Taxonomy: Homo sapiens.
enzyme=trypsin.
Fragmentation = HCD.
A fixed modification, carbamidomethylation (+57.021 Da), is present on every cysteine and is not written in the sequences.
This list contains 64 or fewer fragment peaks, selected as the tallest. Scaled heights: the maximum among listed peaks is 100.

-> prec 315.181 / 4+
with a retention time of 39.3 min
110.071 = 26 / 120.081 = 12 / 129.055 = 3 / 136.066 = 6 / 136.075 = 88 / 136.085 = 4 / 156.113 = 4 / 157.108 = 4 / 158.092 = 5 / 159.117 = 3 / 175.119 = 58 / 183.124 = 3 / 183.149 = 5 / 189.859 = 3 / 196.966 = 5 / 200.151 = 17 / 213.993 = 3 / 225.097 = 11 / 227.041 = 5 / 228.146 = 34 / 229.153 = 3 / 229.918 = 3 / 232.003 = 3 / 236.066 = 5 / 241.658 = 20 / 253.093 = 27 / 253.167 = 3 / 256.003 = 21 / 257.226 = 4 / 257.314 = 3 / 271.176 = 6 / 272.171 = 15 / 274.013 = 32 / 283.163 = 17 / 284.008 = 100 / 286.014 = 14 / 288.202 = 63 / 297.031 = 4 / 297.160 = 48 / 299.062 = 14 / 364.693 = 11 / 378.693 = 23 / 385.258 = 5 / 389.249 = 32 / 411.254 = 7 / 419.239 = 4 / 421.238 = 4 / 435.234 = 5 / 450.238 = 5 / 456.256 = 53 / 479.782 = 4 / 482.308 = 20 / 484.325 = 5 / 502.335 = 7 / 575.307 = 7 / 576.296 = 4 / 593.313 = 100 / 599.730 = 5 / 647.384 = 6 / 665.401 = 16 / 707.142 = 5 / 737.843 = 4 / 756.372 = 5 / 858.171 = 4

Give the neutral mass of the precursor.
1256.695 Da, obtained as 4 × (m/z − 1.00728).

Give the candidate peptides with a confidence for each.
{"RALDHYLTLR": "99%"}

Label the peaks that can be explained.
110.071,imm. H
136.075,imm. Y
157.108,y(1)-H2O
158.092,y(1)-NH3
175.119,y(1)
200.151,a(2)
225.097,int(DH-CO)
228.146,b(2)
253.093,int(DH)
271.176,y(2)-NH3
288.202,y(2)
297.160,b(5)++
378.693,b(6)++
389.249,y(3)
435.234,b(7)++
450.238,y(7)-H2O++
456.256,b(4)
484.325,y(4)-H2O
502.335,y(4)
575.307,b(5)-H2O
593.313,b(5)
647.384,y(5)-H2O
665.401,y(5)
756.372,b(6)

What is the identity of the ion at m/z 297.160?
It is b(5)++ at m/z 297.160: the first 5 residues (RALDH), charge 2+.